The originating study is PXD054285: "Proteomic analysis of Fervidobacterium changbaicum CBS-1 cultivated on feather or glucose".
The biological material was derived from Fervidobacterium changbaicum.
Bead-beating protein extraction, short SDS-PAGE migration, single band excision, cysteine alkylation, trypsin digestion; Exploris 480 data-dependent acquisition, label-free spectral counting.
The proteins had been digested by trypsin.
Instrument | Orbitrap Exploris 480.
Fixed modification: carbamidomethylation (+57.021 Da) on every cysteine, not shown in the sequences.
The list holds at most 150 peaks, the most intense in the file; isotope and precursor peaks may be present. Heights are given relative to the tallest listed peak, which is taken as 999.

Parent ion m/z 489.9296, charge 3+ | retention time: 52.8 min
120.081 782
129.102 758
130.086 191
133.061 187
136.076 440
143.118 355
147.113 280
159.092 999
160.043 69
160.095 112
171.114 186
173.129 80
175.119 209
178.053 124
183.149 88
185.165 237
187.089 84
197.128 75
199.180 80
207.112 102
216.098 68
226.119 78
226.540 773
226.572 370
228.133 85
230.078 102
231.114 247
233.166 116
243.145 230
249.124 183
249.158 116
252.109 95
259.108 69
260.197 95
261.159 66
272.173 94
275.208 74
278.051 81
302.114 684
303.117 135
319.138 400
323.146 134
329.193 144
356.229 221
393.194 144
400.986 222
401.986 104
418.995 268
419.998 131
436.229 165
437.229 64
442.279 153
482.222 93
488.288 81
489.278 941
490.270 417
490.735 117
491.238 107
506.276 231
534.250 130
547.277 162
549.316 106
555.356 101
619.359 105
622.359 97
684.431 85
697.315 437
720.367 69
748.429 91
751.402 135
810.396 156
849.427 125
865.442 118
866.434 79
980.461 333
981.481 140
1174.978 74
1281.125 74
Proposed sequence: NHALLNGELLAM(+15.99)R [90%]
Modified residues: oxidation on M12 | Calculated mass: 1466.7664 Da | Precursor mass error: +0.4 ppm | Matched intensity: 11% | Measured neutral mass: 1466.767 Da
Fragment assignments:
- 175.119: y(1)
- 252.109: b(2)
- 323.146: b(3)
- 329.193: y(3)-CH4SO
- 393.194: y(3)
- 436.229: b(4)
- 437.229: b(4) isotope
- 442.279: y(4)-CH4SO
- 506.276: y(4)
- 549.316: b(5)
- 619.359: y(5)
- 849.427: b(8)